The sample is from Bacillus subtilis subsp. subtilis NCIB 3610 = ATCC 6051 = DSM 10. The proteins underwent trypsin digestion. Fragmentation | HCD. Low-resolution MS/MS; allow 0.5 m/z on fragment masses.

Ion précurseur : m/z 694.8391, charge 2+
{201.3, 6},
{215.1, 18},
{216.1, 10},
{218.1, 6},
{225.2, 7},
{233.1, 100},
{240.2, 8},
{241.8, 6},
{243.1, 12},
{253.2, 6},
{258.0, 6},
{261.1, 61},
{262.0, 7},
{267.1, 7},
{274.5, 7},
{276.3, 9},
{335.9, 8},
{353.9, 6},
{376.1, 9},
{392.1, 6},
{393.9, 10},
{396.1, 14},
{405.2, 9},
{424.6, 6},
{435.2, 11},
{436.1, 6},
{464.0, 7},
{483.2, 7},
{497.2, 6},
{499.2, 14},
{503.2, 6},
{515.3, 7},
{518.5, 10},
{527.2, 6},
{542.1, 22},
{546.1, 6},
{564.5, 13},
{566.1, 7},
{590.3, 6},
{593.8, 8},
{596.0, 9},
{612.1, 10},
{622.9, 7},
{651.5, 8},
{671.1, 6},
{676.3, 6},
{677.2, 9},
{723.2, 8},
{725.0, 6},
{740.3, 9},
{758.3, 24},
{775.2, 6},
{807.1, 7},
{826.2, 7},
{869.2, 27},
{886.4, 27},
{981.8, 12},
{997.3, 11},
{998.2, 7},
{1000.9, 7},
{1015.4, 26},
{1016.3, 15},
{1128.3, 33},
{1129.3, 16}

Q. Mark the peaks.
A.
mz,ion
276.3,y2 +EK
405.2,y3 +E
542.1,y4 +H
758.3,y6 +SE
886.4,y7 +Q
1015.4,y8 +E
1128.3,y9 +I
261.1,b2 +FL
503.2,b4 +IE
740.3,y6-H2O
997.3,y8-H2O
243.1,b2-H2O
233.1,a2
998.2,y8-H2O isotope
1016.3,y8 isotope
1129.3,y9 isotope

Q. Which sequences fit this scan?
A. FLIEQSEHEEK
Assignment confidence: very strong